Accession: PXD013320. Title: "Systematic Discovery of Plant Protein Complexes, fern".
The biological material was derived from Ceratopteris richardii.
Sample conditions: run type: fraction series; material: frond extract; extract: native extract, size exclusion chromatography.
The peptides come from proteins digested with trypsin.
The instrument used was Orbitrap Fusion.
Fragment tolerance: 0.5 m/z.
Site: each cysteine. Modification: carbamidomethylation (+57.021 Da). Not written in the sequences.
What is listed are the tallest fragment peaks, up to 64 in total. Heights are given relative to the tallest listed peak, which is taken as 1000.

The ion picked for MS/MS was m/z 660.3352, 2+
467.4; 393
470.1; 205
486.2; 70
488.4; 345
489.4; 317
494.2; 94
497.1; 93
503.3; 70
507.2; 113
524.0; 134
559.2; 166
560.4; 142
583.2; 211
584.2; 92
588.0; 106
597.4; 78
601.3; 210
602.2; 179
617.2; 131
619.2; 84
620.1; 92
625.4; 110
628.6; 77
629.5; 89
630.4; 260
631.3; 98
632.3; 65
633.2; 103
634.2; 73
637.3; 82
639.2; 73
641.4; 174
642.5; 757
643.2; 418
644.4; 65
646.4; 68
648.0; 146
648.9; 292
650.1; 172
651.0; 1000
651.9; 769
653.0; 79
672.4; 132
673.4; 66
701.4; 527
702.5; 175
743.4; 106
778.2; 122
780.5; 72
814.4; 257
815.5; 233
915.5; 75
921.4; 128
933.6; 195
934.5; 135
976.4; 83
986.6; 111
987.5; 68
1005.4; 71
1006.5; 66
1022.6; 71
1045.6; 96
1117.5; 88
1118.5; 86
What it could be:
1) EGM[Oxidation]ATLAAANVAGK 99%
Mods: oxidation on M3
Calculated monoisotopic mass: 1318.6551 Da
Mass error: +0.6 ppm
Cleavages seen: 7 of 13
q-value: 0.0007
Species: Ceratopteris richardii
Fragment matches:
prec-H2O^2: 651.0
y8: 701.4
y5: 488.4
y7: 630.4
y9 or b9-H2O: 814.4
b6-H2O: 601.3
y8 M+1: 702.5
y6: 559.2
b7-H2O: 672.4
y11: 986.6
b8-H2O: 743.4
y7 M+1: 631.3
b11: 1045.6
b6: 619.2
y10: 915.5
y11 M+1: 987.5
b7-H2O M+1: 673.4